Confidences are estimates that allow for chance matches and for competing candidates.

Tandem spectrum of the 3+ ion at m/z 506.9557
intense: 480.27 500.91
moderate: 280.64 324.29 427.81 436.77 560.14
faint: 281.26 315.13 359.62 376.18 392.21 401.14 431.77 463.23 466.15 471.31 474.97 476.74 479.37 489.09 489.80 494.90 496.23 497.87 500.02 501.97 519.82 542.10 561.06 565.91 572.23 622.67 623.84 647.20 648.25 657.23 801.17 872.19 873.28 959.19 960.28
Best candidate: [TMT6plex]-ADLQGSASPSK[TMT6plex]
Match confidence: high, 99%
Next best: none in contention
Monoisotopic mass: 1517.8455 Da | Mass error: -0.2 ppm | Bonds covered: 5 of 10 | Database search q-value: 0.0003 | Protein match: Phosphofurin acidic cluster sorting protein 1 (Pacs1, Q8K212) | Position in protein: 486-496 | Neutral mass: 1517.845 Da | Order taken from the database: A1-S6
Peak assignments: y1 +K[TMT6plex] at 376.18 | y2 +S at 463.23 | y3 +P at 560.14 | y3^2 at 280.64 | y4 +S at 647.20 | y4^2 at 324.29 | b6^2 at 401.14 | b7 +A at 872.19 | b7^2 at 436.77 | b8 +S at 959.19 | b8^2 at 480.27 | b10^2 +PS at 572.23 | b6-H2O^2 at 392.21 | b7-H2O^2 at 427.81 | b8-H2O^2 at 471.31 | precursor-H2O^3 at 500.91 | y3 13C at 561.06 | y4 13C at 648.25 | b7 13C at 873.28 | b8 13C at 960.28

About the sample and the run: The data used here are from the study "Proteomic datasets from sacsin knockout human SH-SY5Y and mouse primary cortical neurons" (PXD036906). Organism of origin: Mus musculus. Digestion of the proteins employed trypsin. MS2 fragmentation method: CID. Fragment masses are of low resolution, good to about 0.5 m/z.